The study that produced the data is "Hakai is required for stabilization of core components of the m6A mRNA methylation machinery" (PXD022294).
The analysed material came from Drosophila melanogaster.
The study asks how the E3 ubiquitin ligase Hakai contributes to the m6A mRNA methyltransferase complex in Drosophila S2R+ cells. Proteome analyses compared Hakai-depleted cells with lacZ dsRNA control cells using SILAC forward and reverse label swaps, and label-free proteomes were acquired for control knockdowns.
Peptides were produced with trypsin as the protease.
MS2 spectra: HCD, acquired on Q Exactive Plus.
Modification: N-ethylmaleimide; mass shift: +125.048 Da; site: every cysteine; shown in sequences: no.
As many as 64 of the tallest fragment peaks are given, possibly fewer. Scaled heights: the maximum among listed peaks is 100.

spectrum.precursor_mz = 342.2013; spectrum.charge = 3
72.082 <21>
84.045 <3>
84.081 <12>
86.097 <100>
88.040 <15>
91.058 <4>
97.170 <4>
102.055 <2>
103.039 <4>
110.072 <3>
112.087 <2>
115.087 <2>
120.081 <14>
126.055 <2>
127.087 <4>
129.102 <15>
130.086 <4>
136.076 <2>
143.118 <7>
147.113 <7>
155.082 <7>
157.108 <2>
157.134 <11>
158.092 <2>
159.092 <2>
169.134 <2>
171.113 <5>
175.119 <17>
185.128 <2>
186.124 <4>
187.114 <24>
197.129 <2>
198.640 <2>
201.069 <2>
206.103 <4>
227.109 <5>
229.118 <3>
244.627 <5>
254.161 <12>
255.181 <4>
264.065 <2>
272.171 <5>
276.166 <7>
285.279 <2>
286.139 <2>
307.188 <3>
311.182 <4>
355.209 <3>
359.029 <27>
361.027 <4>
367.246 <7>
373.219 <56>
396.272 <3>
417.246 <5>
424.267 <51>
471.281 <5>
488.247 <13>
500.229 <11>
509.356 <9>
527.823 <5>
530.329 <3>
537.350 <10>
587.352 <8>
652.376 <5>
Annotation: 175.119 = y1 +R; 276.166 = y2 +T; 373.219 = y3 +P; 187.114 = y3++; 488.247 = y4 +D; 244.627 = y4++; 254.161 = b2 +RP; 367.246 = b3 +L; 424.267 = b4 +G; 537.350 = b5 +I; 652.376 = b6 +D; 157.108 = y1-H2O; 158.092 = y1-NH3; 355.209 = y3-H2O; 396.272 = a4; 509.356 = a5; 143.118 = int. LG-CO; 171.113 = int. LG; 229.118 = int. ID; 286.139 = int. GID; 86.097 = L/I immonium; 88.040 = D immonium; 112.087 = R-NH3 immonium
Possible identities:
1. RPLGIDPTR (99%)
Formula: C44H77N15O13
Calculated mass: 1023.5825 Da
Cleavages seen: 7 of 8
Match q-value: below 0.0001
Species: Drosophila melanogaster
Neutral mass: 1023.582 Da
Residues the ladder does not order: R1-P2